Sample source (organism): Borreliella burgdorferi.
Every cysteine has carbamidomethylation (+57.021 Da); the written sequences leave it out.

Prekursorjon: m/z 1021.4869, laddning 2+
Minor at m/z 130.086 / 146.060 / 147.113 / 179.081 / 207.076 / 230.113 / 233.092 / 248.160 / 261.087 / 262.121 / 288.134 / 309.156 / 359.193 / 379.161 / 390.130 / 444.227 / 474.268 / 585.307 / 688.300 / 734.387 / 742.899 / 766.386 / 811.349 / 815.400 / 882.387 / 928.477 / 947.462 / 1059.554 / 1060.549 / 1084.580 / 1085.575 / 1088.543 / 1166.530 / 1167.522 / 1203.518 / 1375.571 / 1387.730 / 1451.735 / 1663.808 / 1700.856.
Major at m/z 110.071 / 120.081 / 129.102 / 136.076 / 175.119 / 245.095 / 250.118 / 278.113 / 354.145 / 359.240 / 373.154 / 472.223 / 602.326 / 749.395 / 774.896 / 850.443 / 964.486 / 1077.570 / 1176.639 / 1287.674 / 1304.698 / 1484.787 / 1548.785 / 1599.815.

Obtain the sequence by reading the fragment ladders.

Precursor m/z 1021.4869, charge 2+, neutral mass 2040.959 Da.

y ions read from the C-terminal end; the starting point is water plus a proton (19.018):
y1 175.119: +156.101 = R
y3 359.240: +184.121 = a gap that may be A + L/I (this step gives no order)
y4 474.268: +115.028 = D
y? 602.326: +128.058 = a gap that may be Q, or A + G (this step gives no order)
y? 749.395: +147.069 = F
y? 850.443: +101.048 = T
y? 964.486: +114.043 = N
y? 1077.570: +113.084 = L/I
y? 1176.639: +99.069 = V
y? 1304.698: +128.059 = Q
y? 1451.735: +147.037 = M(+15.99)
y? 1548.785: +97.050 = P
y? 1663.808: +115.023 = D
Last y ion to whole peptide (MH+): 378.16 = a gap that this step does not resolve

b series (read from the N-terminus; start 1.007, a proton):
b2 278.113: +277.106 = a gap that may be N + Y (this step gives no order)
b3 379.161: +101.048 = T

These steps get as far as <gap 277.106>TDPM[+15.9949]QVLNTF<gap 128.058>D<gap 184.121>R, leaving the gaps open. Leu and Ile weigh the same, so both are written L.

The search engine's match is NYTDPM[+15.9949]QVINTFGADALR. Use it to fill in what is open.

277.106 = NY (calculated 277.106)
128.058 = GA (calculated 128.059)
184.121 = AL (calculated 184.121)
The peptide's calculated mass is 2040.957 Da.

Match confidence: 0.99
Peak annotations: 175.119 -> y1; 359.240 -> y3; 474.268 -> y4; 602.326 -> y6; 749.395 -> y7; 850.443 -> y8; 964.486 -> y9; 1077.570 -> y10; 1176.639 -> y11; 1304.698 -> y12; 1451.735 -> y13; 1548.785 -> y14; 774.896 -> y14(2+); 1663.808 -> y15; 278.113 -> b2; 379.161 -> b3; 947.462 -> y9-NH3; 1059.554 -> y10-H2O; 1060.549 -> y10-NH3; 1287.674 -> y12-NH3; 1387.730 -> y13-CH4SO; 1484.787 -> y14-CH4SO; 742.899 -> y14-CH4SO(2+); 766.386 -> y14-NH3(2+); 1599.815 -> y15-CH4SO; 1700.856 -> y16-CH4SO; 261.087 -> b2-NH3; 250.118 -> a2; 245.095 -> internal PM[+15.9949]; 373.154 -> internal PM[+15.9949]Q; 472.223 -> internal PM[+15.9949]QV; 585.307 -> internal PM[+15.9949]QVI; 120.081 -> imm F; 136.076 -> imm Y